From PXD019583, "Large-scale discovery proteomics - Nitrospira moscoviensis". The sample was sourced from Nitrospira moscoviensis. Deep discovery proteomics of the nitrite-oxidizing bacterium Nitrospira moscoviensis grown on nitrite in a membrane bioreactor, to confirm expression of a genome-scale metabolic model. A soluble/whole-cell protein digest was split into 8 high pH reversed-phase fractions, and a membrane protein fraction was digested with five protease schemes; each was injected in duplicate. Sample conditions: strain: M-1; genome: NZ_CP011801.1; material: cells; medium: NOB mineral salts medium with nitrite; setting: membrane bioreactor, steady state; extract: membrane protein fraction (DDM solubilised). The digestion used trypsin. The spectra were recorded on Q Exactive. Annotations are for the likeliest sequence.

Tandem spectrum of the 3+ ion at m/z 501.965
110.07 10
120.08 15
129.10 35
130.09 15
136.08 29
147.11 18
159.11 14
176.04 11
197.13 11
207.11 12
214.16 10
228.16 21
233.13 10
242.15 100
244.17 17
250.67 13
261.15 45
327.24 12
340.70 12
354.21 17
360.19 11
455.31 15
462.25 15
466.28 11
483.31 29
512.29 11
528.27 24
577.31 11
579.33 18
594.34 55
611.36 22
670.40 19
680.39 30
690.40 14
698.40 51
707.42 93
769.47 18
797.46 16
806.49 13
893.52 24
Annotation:
147.11: y1
466.28: y3
594.34: y4
707.42: y5
354.21: y5^2+
806.49: y6
893.52: y7
483.31: b5
611.36: b6
698.40: b7
797.46: b8
129.10: y1-H2O
130.09: y1-NH3
577.31: y4-NH3
690.40: y5-NH3
680.39: b7-H2O
340.70: b7-H2O^2+
455.31: a5
670.40: a7
769.47: a8
214.16: internal LQ-CO
242.15: internal LQ
136.08: Y immonium
Best hit: VARGVQSVLQRYK (confidence 0.99)
PTMs: none; Formula: C66H114N22O18; Calculated monoisotopic mass: 1502.8681 Da; Intensity explained: 71%; Cleavages seen: 7 of 12; Source protein: ATP synthase subunit beta (atpD, A0A0K2G7Z8); Order not fixed by the main ion series: V1-V5, R11-Y12